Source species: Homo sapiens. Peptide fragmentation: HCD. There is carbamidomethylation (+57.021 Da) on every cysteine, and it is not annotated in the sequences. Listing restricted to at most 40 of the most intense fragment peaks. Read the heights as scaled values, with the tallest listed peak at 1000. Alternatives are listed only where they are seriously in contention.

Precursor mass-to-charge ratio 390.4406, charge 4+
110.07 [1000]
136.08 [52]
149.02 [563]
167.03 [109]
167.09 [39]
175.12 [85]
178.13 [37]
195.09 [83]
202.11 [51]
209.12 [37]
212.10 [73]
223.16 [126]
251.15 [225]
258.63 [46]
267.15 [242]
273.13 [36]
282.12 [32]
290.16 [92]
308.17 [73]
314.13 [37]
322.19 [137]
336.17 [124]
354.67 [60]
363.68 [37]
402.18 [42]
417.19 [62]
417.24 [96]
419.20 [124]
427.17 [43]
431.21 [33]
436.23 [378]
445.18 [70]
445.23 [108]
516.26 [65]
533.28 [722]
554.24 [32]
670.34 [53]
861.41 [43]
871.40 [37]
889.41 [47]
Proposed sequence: HLGHHGSYHPNFR [99%]
Formula: C70H95N25O17 | Calculated monoisotopic mass: 1557.7338 Da | Mass error: -0.3 ppm | Bonds covered: 9 of 12 | Source protein: Arylsulfatase G (ARSG, Q96EG1) | Location: 139-151 | Observed mass: 1557.733 Da | Stretches of unproven order: H1-L2, H5-S7
Assigned peaks: [(110.07, "H immonium"), (136.08, "Y immonium"), (167.09, "internal-GH-CO"), (175.12, "y1"), (195.09, "internal-GH"), (212.10, "internal-PN"), (223.16, "a2"), (251.15, "b2"), (258.63, "y4-NH3++"), (267.15, "y4++"), (282.12, "internal-HGS"), (290.16, "b3-H2O"), (308.17, "b3"), (322.19, "y2"), (354.67, "b7-H2O++"), (363.68, "b7++"), (417.24, "a4"), (419.20, "y3-NH3"), (436.23, "y3"), (445.18, "internal-HGSY"), (445.23, "b4"), (516.26, "y4-NH3"), (533.28, "y4"), (670.34, "y5"), (861.41, "a8"), (871.40, "b8-H2O"), (889.41, "b8")]